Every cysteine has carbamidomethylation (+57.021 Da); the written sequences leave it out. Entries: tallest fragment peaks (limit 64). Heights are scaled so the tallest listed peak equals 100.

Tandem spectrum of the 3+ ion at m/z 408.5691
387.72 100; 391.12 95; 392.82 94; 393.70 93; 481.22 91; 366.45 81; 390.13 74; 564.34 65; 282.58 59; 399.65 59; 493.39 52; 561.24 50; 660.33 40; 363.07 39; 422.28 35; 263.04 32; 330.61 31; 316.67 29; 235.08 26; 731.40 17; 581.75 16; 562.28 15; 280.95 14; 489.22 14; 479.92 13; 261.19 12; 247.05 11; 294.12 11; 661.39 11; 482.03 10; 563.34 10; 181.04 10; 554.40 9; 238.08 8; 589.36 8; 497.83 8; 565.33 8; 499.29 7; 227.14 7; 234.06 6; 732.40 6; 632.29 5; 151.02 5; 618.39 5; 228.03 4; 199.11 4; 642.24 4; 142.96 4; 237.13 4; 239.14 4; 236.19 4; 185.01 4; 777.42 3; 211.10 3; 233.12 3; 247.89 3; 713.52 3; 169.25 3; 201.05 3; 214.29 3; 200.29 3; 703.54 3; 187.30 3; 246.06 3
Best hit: DFLAGGVAAAISK[Label:2H(4)]
How sure: secure, 99%
Also possible: none
PTMs: a SILAC label on K13
Formula: C55H86[2H]4N14O17
Theoretical neutral mass: 1222.6859 Da
Cleavages seen: 7 of 12
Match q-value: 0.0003
Taxon: Homo sapiens
Order not shown by the fragments: D1-F2, L3-A4, A10-I11, S12-K13
Fragment assignments: 235.08 a_2, 238.08 y_2, 263.04 b_2, 280.95 b_6^2, 282.58 y_6^2, 330.61 b_7^2, 366.45 b_8^2, 392.82 b_9-H2O^2, 422.28 y_4, 481.22 y_11^2, 493.39 y_5, 561.24 b_6, 562.28 b_6 isotope, 564.34 y_6, 565.33 y_6 isotope, 660.33 b_7, 661.39 b_7 isotope, 731.40 b_8, 732.40 b_8 isotope, 777.42 y_9

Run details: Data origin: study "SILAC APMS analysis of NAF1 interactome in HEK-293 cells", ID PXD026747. Origin (species): Homo sapiens. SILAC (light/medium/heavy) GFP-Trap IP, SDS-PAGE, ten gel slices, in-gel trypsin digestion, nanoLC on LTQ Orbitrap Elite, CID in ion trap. Experimental condition: strain: Flp-In T-REx 293; material: cells; time: 3 h induction. Proteolysis was carried out with trypsin. The data come from LTQ Orbitrap Elite. Fragment m/z values are accurate only to about 0.5.